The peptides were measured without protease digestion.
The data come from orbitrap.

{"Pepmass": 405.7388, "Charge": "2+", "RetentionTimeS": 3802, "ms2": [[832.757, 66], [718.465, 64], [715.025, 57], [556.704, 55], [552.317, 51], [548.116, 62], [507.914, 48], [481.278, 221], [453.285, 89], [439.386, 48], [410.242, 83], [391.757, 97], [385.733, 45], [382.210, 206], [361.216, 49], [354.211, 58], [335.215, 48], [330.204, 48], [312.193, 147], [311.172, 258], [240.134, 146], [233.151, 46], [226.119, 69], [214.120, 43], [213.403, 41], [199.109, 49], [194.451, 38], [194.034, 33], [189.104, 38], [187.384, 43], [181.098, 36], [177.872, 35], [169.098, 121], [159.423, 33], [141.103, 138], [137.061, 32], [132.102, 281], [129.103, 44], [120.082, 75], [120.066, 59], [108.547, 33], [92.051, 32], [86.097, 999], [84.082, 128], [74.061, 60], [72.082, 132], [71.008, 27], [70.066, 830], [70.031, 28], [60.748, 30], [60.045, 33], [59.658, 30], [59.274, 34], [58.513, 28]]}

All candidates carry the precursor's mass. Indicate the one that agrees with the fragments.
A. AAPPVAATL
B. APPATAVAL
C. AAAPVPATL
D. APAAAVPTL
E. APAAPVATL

APAAAVPTL, listed as D. The counts of b and y ions that match are 3 for A, 2 for B, 5 for C, 8 for D and 5 for E.

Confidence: almost certain
Peak assignments: 86.10 is Imm-L/I, 70.07 is Imm-P, 132.10 is y1, 311.17 is b4, 481.28 is b6, 382.21 is b5, 312.19 is y3-H2O, 240.13 is b3, 141.10 is a2, 72.08 is Imm-V, 169.10 is b2, 453.29 is a6, 410.24 is internal-PAAAV, 74.06 is Imm-T, 199.11 is internal-PT, 330.20 is y3, 233.15 is y2, 214.12 is internal-AAA, 181.10 is internal-PT-H2O